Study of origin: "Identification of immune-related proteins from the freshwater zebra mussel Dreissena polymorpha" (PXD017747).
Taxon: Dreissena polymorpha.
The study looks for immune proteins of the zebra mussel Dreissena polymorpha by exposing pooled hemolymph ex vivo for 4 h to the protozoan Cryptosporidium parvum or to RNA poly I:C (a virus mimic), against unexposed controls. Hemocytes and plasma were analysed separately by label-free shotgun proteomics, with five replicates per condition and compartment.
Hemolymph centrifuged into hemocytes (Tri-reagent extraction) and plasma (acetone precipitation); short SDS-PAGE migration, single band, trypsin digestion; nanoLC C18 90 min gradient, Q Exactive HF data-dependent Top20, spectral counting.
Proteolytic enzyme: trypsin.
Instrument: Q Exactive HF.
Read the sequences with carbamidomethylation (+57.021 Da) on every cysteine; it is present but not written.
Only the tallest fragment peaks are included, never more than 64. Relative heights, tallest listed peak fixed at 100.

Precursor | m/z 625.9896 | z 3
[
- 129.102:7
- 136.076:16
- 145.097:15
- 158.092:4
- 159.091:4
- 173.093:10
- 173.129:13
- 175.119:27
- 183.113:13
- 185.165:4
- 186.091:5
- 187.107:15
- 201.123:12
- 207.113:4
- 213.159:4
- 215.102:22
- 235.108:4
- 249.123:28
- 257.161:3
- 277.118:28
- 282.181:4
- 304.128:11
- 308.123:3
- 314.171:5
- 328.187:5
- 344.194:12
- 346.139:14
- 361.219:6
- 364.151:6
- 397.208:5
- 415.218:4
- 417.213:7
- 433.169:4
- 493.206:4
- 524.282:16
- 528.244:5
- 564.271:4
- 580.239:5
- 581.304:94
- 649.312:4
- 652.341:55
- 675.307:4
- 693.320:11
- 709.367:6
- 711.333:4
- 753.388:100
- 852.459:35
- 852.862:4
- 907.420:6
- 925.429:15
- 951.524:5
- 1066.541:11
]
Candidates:
* FESFSIVDVVTAGYSVR - 99%
PTMs: none
Elemental formula: C86H130N20O27
Precursor error: +3.0 ppm
Share of listed intensity explained: 89%
Backbone bonds with an ion: 11 of 16
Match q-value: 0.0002
Observed mass: 1874.947 Da
Peak annotations: 753.39: y7 | 581.30: y5 | 652.34: y6 | 852.46: y8 | 277.12: b2 | 249.12: a2 | 175.12: y1 | 215.10: VD internal | 524.28: y4 | 136.08: imm(Y) | 145.10: TA-CO internal | 925.43: b8 | 187.11: SV internal | 346.14: b3-H2O | 173.13: SI-CO internal | 183.11: SI-H2O internal | 344.19: y3-NH3 | 201.12: SI internal | 693.32: b6-H2O | 173.09: TA internal | 364.15: b3 | 361.22: y3 | 907.42: b8-H2O | 580.24: b5-H2O | 951.52: y9 | 314.17: VDV internal | 328.19: IVD internal | 158.09: y1-NH3 | 207.11: SF-CO internal | 415.22: SIVD internal | 564.27: y5-NH3 | 213.16: IV internal | 185.17: IV-CO internal | 235.11: SF internal | 493.21: b4-H2O | 711.33: b6 | 257.16: y2-NH3 | 308.12: GYS internal